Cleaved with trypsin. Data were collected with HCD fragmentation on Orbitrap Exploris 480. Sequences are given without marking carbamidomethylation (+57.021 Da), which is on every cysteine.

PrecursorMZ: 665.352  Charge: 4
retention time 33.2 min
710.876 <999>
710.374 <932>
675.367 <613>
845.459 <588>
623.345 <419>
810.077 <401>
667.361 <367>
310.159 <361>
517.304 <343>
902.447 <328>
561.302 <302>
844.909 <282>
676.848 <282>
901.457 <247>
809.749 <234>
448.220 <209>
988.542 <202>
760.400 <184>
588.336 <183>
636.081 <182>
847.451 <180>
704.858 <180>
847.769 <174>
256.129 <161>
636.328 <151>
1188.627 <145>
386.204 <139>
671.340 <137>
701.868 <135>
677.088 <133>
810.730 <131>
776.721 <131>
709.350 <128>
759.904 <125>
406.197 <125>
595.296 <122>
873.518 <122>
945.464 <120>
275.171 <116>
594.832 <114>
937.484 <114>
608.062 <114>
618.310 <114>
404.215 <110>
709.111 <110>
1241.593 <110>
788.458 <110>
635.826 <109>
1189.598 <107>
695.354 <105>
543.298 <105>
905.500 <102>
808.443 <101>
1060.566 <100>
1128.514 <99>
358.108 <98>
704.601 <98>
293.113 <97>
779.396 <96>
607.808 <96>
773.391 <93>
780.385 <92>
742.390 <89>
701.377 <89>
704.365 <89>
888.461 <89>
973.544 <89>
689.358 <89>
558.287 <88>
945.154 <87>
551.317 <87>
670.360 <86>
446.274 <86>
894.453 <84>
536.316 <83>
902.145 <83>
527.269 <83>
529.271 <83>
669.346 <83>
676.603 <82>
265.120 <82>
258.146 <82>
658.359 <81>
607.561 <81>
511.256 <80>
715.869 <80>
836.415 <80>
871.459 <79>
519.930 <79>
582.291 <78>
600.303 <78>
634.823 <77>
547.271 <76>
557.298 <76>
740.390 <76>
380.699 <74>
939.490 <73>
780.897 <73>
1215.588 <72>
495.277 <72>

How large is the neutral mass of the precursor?
(m/z − 1.00728) × 4 = 2657.379 Da.

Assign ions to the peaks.
| m/z | ion |
|---|---|
| 256.129 | b3-H2O |
| 258.146 | y2-NH3 |
| 275.171 | y2 |
| 386.204 | y3-H2O |
| 404.215 | y3 |
| 517.304 | y4 |
| 527.269 | internal ATK[Biotin] |
| 529.271 | b6-H2O |
| 547.271 | b6 |
| 557.298 | y11-H2O^2 |
| 588.336 | y5 |
| 600.303 | b7-H2O |
| 618.310 | b7 |
| 634.823 | b12-H2O^2 |
| 671.340 | b8-H2O |
| 675.367 | y6 |
| 689.358 | b8 |
| 788.458 | y7 |
| 973.544 | y9 |
| 1060.566 | y10 |
| 1188.627 | y12 |

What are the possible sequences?
TTATTAAAAATK[Biotin]ALGASQGLSALEQK
Est. probability: 90%